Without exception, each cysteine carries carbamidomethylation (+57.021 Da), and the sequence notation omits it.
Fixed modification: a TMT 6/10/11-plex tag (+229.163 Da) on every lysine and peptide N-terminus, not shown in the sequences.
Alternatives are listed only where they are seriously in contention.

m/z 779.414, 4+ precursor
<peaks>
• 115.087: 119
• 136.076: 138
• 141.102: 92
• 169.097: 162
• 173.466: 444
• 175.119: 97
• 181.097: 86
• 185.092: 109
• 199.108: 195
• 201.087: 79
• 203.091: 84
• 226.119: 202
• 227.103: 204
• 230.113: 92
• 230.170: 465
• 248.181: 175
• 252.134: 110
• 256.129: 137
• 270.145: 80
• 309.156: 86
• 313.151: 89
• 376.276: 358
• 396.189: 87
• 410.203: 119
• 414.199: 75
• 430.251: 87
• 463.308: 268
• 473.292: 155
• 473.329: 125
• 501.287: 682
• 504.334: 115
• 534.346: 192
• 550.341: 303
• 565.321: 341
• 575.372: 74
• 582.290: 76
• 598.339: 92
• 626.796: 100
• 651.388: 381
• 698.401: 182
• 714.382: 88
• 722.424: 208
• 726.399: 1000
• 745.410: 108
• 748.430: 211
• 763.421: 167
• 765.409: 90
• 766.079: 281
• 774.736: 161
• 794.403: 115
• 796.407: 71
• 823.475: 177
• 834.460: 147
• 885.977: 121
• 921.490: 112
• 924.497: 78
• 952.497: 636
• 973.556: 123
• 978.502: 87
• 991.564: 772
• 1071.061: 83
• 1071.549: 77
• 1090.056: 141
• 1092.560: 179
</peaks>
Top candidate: EAAPQPEPTTTATPASATTAPATATSSK (probable, 90%)
Formula: C127[13C]8H222N32[15N]2O49
Theoretical neutral mass: 3113.6134 Da
Explained intensity: 60%
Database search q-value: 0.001
Measured neutral mass: 3113.627 Da
Assigned peaks: 376.276 [y1], 463.308 [y2], 550.341 [y3], 651.388 [y4], 722.424 [y5], 823.475 [y6], 991.564 [y8], 430.251 [b2], 501.287 [b3], 598.339 [b4], 726.399 [b5], 952.497 [b7], 973.556 [y8-H2O], 473.292 [a3], 698.401 [a5], 924.497 [a7], 141.102 [int. AP-CO], 169.097 [int. AP], 181.097 [int. PT-H2O], 199.108 [int. PT], 226.119 [int. PQ], 227.103 [int. PE], 230.113 [int. ASA], 252.134 [int. ATP-H2O], 256.129 [int. PAS], 270.145 [int. ATP], 230.170 [whole tag]

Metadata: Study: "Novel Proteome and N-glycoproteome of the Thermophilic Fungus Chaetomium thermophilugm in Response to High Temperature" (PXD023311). Species sampled: Thermochaetoides thermophila. The sample: strain: CGMCC 3.17990; material: mycelium; medium: CCM medium; time: 3 days growth; temperature: 30, 50 and 55 °C mixed in one TMT set; fraction: 4. Peptides were generated by digestion with trypsin. Acquisition details: instrument Q Exactive Plus, fragmentation HCD.